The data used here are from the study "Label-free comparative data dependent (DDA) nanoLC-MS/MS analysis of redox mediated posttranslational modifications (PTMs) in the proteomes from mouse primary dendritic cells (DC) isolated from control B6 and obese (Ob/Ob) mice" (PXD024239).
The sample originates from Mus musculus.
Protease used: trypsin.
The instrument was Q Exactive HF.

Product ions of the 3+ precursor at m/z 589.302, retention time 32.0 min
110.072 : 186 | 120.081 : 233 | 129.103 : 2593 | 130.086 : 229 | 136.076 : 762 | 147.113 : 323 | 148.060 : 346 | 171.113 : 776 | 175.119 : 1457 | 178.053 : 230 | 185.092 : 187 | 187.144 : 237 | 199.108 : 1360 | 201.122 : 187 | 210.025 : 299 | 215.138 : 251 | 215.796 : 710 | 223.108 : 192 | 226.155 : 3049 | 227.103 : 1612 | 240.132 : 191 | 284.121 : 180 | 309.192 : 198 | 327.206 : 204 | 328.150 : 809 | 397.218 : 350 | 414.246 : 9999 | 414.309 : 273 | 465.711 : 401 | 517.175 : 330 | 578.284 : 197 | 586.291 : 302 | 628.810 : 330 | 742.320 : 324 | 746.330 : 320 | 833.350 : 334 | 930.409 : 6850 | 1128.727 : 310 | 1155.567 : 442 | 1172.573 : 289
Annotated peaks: 171.113 b2, 175.119 y1, 185.092 internal PS, 199.108 internal TP, 226.155 internal PK, 227.103 internal PE, 240.132 internal PAA, 309.192 internal TPK-H2O, 327.206 internal TPK, 328.150 internal PET, 397.218 y4-NH3, 414.246 y4, 465.711 y9 2+, 517.175 internal PSC(cam)GD, 578.284 y11 2+, 586.291 y6, 628.810 y12 2+, 746.330 y7, 833.350 y8, 930.409 y9, 1155.567 y11
Candidates, best first:
  LGIPETPKPSC(cam)GDPAAR (confidence 0.99)
Modified residues: carbamidomethylation on C11
Monoisotopic mass: 1764.8829 Da
Matched intensity: 78%
Cleavages seen: 9 of 16
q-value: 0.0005
Measured neutral mass: 1764.884 Da
Peptide ends: one end was not made by the enzyme